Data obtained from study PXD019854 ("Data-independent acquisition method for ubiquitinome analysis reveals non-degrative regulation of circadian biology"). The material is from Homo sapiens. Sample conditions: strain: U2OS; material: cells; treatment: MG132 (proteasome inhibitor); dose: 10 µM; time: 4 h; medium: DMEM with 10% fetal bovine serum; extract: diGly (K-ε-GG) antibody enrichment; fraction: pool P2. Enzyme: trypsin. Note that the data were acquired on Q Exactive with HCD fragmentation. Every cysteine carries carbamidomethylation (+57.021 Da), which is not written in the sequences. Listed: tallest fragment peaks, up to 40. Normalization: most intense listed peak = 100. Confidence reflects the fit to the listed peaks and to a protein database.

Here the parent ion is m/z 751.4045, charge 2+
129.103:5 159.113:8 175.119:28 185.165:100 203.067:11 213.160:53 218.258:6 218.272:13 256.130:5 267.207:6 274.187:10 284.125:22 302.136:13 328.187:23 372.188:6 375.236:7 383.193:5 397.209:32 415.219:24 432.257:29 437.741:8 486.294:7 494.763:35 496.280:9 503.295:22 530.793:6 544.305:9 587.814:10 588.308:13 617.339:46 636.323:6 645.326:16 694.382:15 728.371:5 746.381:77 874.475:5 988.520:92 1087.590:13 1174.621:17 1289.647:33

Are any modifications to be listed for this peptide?
Yes. On the peptide: a diglycine remnant of ubiquitin on K6.

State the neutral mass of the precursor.
1500.794 Da. Working: subtract the proton mass 1.00728 from the m/z, then multiply by 2.

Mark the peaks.
- y1, 175.119
- y2, 274.187
- y3, 375.236
- y4, 432.257
- y5, 503.295
- y6, 617.339
- y7, 746.381
- y8, 988.520
- y8^2, 494.763
- y9, 1087.590
- y10, 1174.621
- y10^2, 587.814
- y11, 1289.647
- y11^2, 645.326
- b2, 213.160
- b3, 328.187
- b4, 415.219
- y7-H2O, 728.371
- y11-H2O^2, 636.323
- b4-H2O, 397.209
- b5-H2O, 496.280
- a2, 185.165
- int(DS), 203.067
- int(VDS-H2O), 284.125
- int(VDS), 302.136
- int(K(gg)E), 372.188

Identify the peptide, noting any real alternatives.
LVDSVK(gg)ENAGTVR (confidence 99%)